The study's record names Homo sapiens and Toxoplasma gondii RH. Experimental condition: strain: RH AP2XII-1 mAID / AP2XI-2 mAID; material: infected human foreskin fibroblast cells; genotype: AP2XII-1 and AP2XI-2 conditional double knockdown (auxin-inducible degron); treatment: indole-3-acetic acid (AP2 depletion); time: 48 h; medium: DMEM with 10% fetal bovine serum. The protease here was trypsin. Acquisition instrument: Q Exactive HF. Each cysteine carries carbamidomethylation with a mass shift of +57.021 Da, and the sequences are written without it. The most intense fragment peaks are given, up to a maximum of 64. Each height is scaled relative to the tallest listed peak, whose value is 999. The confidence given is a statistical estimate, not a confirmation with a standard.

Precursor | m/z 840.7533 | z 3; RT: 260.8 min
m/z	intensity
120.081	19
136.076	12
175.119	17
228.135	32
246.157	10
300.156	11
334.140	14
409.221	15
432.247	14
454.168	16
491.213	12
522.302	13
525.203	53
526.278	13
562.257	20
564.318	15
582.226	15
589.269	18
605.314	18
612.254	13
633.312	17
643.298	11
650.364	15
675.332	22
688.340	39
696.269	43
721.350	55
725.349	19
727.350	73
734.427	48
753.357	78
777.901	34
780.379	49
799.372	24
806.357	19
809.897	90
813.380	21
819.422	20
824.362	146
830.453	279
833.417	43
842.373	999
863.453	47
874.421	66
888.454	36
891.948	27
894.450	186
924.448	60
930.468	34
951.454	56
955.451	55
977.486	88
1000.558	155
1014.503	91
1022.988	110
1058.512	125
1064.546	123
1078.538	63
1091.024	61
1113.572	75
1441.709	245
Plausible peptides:
1. GAVLADFVEIGCSHGLPM[+15.9949]QISFR [highly likely]
Mods: oxidation on M18
Chemical formula: C111H174N30O33S2
Intensity explained: 33%
Cleavages seen: 9 of 22
Protein's organism: Toxoplasma gondii
Measured neutral mass: 2519.238 Da
Order not shown by the fragments: G1-V3, L4-V8, G11-L16, P17-M18, S21-F22
Peaks accounted for:
175.119 y1 +R
409.221 y3 +SF
522.302 y4 +I
650.364 y5 +Q
894.450 y7 +PM[+15.9949]
753.357 y13++
809.897 y14++ +I
874.421 y15++ +E
228.135 b3 +GAV
780.379 y6-NH3
830.453 y7-CH4SO
1000.558 y9-CH4SO
1441.709 y13-CH4SO
777.901 y14-CH4SO++
1091.024 b21-H2O++
819.422 precursor-CH4SO+++
120.081 Imm-F